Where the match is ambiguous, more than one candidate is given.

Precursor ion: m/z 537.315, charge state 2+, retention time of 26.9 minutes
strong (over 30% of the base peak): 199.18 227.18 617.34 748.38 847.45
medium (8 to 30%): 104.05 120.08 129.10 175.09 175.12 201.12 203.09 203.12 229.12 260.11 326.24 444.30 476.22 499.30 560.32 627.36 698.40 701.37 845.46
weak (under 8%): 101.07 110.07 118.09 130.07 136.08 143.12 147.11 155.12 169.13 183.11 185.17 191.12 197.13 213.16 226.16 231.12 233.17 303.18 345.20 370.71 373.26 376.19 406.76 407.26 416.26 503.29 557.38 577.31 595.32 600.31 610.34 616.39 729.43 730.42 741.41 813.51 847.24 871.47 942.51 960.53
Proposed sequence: LLVMGGSLGAR (99%)
Mods: none
Molecular formula: C46H84N14O13S
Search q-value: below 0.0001
Protein: UDP-N-acetylglucosamine--N-acetylmuramyl-(pentapeptide) pyrophosphoryl-undecaprenol N-acetylglucosamine transferase (murG, Q728U8)
Residues: 186-196
Organism: Nitratidesulfovibrio vulgaris
Precursor neutral mass: 1072.615 Da
Residues whose order the peaks leave open: G9-A10
Interpreted peaks: {"104.05": "imm M", "175.12": "y1", "183.11": "int SL-H2O", "185.17": "int LV-CO", "199.18": "a2", "201.12": "int SL", "203.12": "int VM-CO", "213.16": "int LV", "227.18": "b2", "231.12": "int VM", "303.18": "y3", "326.24": "b3", "416.26": "y4", "503.29": "y5", "560.32": "y6", "600.31": "y7-NH3", "617.34": "y7", "748.38": "y8", "847.45": "y9", "960.53": "y10"}
Likely also present: IGHSLSLGDGDLAVVR (3+, m/z 536.96): y3 373.26, y4 444.30, y5 557.38, b6 595.32, y7 729.43

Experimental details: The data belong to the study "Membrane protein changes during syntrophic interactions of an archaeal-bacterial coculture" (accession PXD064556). Organisms in this study: Nitratidesulfovibrio vulgaris str. Hildenborough and Methanococcus maripaludis S2. Protease for the digest: trypsin. Instrument used: Orbitrap Exploris 480. Fragmentation used: HCD.